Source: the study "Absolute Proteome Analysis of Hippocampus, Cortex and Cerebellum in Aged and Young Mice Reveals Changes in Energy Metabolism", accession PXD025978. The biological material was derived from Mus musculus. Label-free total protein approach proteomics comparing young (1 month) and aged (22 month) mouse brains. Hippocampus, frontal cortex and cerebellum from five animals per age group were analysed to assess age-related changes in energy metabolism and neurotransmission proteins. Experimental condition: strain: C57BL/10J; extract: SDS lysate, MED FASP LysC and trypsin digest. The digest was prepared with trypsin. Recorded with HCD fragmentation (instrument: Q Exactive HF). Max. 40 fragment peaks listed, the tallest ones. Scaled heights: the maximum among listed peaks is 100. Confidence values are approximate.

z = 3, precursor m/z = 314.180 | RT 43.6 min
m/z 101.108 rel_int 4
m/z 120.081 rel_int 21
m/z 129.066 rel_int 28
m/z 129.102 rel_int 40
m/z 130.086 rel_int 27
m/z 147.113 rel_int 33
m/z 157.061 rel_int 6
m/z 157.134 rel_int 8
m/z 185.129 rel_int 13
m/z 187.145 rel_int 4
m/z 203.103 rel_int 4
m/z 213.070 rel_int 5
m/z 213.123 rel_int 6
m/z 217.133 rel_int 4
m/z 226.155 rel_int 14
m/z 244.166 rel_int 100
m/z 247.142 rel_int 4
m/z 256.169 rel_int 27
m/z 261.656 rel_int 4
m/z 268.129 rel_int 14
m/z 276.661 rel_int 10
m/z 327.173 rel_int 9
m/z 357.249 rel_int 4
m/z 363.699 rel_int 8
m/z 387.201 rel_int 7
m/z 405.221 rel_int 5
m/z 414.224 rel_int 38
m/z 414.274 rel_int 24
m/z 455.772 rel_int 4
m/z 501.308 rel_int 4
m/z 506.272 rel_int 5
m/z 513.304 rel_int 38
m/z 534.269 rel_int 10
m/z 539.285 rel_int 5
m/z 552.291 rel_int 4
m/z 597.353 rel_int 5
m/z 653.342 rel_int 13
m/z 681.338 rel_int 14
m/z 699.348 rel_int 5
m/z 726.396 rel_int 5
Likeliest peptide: LTERFFK, probability 0.99
PTMs: none | Molecular formula: C45H69N11O11 | Calculated mass: 939.5178 Da | Protein match: Eukaryotic translation initiation factor 3 subunit L (Eif3l, Q8QZY1) | Position in protein: 102-108 | Observed mass: 939.518 Da
Peak labels:
  101.108 Imm-K
  120.081 Imm-F
  129.102 y1-H2O
  130.086 y1-NH3
  147.113 y1
  187.145 a2
  363.699 y5^2
  387.201 int. TER
  405.221 y6-H2O^2
  414.224 y6^2
  534.269 int. TERF
  597.353 y4
  726.396 y5